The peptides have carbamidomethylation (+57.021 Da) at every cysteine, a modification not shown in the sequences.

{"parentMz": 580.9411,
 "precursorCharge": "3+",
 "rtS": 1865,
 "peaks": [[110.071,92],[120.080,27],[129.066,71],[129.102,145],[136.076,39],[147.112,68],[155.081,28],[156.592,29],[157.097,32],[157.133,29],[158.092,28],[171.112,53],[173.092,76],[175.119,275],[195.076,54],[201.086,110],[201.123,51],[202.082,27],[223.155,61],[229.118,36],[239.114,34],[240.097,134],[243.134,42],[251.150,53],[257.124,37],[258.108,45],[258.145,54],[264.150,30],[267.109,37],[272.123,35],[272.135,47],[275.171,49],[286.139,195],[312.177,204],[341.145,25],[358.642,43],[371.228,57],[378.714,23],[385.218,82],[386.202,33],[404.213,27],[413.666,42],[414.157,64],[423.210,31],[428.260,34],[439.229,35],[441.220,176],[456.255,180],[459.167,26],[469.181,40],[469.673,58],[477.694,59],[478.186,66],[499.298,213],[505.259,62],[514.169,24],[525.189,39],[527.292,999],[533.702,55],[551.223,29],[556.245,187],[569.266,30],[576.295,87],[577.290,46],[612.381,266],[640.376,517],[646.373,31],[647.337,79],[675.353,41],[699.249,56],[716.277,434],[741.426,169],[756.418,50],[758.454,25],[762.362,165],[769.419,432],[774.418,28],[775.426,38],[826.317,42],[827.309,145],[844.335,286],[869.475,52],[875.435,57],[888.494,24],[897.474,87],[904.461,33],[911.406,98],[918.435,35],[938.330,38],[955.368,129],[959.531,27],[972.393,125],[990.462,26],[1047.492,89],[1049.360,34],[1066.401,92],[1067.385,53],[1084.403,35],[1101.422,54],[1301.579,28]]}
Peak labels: 175.119 = y1 +R, 312.177 = y2 +H, 156.592 = y2(2+), 441.220 = y3 +E, 556.245 = y4 +D, 716.277 = y5 +C, 358.642 = y5(2+), 844.335 = y6 +Q, 972.393 = y7 +Q, 551.223 = y8(2+) +E, 272.135 = b2 +RD, 385.218 = b3 +L, 456.255 = b4 +A, 527.292 = b5 +A, 264.150 = b5(2+), 640.376 = b6 +L, 769.419 = b7 +E, 897.474 = b8 +Q, 158.092 = y1-NH3, 423.210 = y3-H2O, 699.249 = y5-NH3, 826.317 = y6-H2O, 827.309 = y6-NH3, 413.666 = y6-H2O(2+), 414.157 = y6-NH3(2+), 955.368 = y7-NH3, 477.694 = y7-H2O(2+), 478.186 = y7-NH3(2+), 1084.403 = y8-NH3, 439.229 = b4-NH3, 428.260 = a4, 499.298 = a5, 612.381 = a6, 741.426 = a7, 201.123 = internal DL-CO, 229.118 = internal DL, 239.114 = internal EH-CO, 240.097 = internal EQ-H2O, 243.134 = internal LE, 257.124 = internal QQ, 258.108 = internal EQ, 267.109 = internal EH, 110.071 = imm H
Best candidate: RDLAALEQQCDEHR
How sure: 0.99
Other possibilities: -
Mods: only the fixed ones | Molecular formula: C69H113N25O26S | Monoisotopic mass: 1739.8009 Da | Precursor mass error: +0.3 ppm | Matched intensity: 67% | Backbone bonds with an ion: 12 of 13 | Precursor neutral mass: 1739.801 Da

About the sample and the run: Sample: Homo sapiens. Sample details: clinical group: histologically normal; time: adult; material: B cells; extract: basic reversed-phase peptide fractionation; method: basic reversed-phase fractionation, LTQ Orbitrap Elite; fraction: 17. Ions fragmented via HCD.